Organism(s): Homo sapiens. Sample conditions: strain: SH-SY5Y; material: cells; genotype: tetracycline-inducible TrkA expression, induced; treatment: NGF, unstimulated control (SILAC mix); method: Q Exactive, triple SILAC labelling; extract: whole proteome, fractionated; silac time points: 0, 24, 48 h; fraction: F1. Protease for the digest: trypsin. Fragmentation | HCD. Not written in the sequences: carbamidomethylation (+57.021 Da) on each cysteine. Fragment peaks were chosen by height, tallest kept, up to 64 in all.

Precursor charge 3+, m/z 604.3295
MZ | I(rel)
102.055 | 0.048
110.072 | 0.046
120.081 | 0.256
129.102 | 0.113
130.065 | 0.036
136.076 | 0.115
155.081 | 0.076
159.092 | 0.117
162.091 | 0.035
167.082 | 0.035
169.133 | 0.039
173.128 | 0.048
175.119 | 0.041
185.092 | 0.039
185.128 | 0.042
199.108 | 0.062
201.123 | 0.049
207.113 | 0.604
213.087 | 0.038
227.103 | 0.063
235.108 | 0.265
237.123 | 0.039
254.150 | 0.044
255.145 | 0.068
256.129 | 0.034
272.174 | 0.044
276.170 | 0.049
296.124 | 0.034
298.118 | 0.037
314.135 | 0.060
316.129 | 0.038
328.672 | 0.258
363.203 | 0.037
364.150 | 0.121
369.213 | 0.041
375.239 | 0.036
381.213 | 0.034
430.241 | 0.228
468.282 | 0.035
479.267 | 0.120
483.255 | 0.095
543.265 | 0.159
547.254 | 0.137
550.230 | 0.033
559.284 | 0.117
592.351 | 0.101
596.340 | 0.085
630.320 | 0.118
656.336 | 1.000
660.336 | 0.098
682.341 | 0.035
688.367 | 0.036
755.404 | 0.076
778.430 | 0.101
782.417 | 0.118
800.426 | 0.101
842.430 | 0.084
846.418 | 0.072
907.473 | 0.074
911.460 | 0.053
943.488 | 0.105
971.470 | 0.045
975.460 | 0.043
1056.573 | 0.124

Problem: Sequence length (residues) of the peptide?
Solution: Peptide length = 17 residues.

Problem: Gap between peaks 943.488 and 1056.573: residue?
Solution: The spacing comes out at 113.085. That corresponds to leucine or isoleucine (L/I), residue mass 113.084.

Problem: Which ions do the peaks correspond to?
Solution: 656.336 y6+, 207.113 y4-NH3++, 328.672 y6++, 120.081 imm F, 430.241 y4+, 1056.573 b10+, 559.284 y5+, 943.488 b9+, 755.404 y7+, 255.145 y2-NH3+, 227.103 internal-EP, 199.108 internal-EP-CO, 314.135 internal-PSE, 276.170 b2+, 102.055 imm E, 272.174 y2+, 185.128 internal-AL, 369.213 internal-PSAL, 175.119 y1+, 185.092 internal-PS, 375.239 b3+, 688.367 b6+, 468.282 internal-PSALV, 167.082 internal-PS-H2O, 296.124 internal-PSE-H2O, 256.129 internal-PSA

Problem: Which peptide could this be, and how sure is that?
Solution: {"FKVPSEPSALVPESAPR": 0.99}

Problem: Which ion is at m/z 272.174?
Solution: The identity of the m/z 272.174 peak is y2+: the last 2 residues (PR), charge 1+.

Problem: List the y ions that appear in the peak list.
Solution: y1, y2, y4, y5, y6 and y7.

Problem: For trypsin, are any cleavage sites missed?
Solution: No cut occurred after K2, so the count is 1.

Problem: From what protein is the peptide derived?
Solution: NAC-alpha domain-containing protein 1 (NACAD, O15069), residues 1484 to 1500.